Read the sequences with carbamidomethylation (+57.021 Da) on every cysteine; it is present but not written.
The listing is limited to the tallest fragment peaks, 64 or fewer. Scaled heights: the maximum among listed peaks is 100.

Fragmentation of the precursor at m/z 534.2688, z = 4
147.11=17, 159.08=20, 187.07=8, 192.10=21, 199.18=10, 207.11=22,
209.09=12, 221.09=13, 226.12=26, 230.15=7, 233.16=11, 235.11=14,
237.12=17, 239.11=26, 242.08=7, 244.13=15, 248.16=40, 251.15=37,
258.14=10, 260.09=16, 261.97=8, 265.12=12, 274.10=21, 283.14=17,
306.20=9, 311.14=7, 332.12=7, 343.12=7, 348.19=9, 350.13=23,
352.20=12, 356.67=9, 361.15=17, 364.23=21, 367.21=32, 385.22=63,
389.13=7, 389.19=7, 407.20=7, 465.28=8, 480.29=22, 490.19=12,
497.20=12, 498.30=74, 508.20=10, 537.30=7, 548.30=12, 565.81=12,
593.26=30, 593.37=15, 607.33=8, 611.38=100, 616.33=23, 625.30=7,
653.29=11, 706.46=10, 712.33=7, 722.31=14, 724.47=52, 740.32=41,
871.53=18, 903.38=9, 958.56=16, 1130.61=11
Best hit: DKYGEFYTGDSFIILHTK
Reliability: 99%
PTMs: none | Monoisotopic mass: 2133.0419 Da | Share of listed intensity explained: 85% | Backbone bonds with an ion: 14 of 17 | From protein: HP domain-containing protein (TRIADDRAFT_54421, B3RRZ6) | Observed mass: 2133.046 Da
Peak assignments: 147.11: y1, 159.08: int TG, 187.07: int GE, 207.11: int SF-CO, 221.09: int YG, 226.12: b2-H2O, 230.15: y2-H2O, 235.11: int SF, 237.12: int YT-CO, 239.11: int HT, 242.08: int GDS-H2O, 244.13: b2, 248.16: y2, 251.15: int LH, 260.09: int GDS, 265.12: int YT, 274.10: int TGD, 283.14: int FY-CO, 306.20: y5^2, 311.14: int FY, 332.12: int YGE-H2O, 348.19: int SFI, 350.13: int YGE, 352.20: int LHT, 364.23: int ILH, 367.21: y3-H2O, 385.22: y3, 465.28: int ILHT, 480.29: y4-H2O, 497.20: int YGEF, 498.30: y4, 537.30: y9^2, 565.81: y10^2, 593.26: b5, 593.37: y5-H2O, 607.33: y11-H2O^2, 611.38: y5, 616.33: y11^2, 706.46: y6-H2O, 712.33: a6, 722.31: b6-H2O, 724.47: y6, 740.32: b6, 871.53: y7, 903.38: b7, 958.56: y8, 1130.61: y10

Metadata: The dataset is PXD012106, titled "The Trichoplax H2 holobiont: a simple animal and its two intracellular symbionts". The sample was sourced from Trichoplax sp. H2. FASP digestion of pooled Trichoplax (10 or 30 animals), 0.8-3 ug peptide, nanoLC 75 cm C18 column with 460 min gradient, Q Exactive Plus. Conditions of this sample: material: whole animals. Peptides were generated by digestion with trypsin. Spectra were acquired by HCD fragmentation.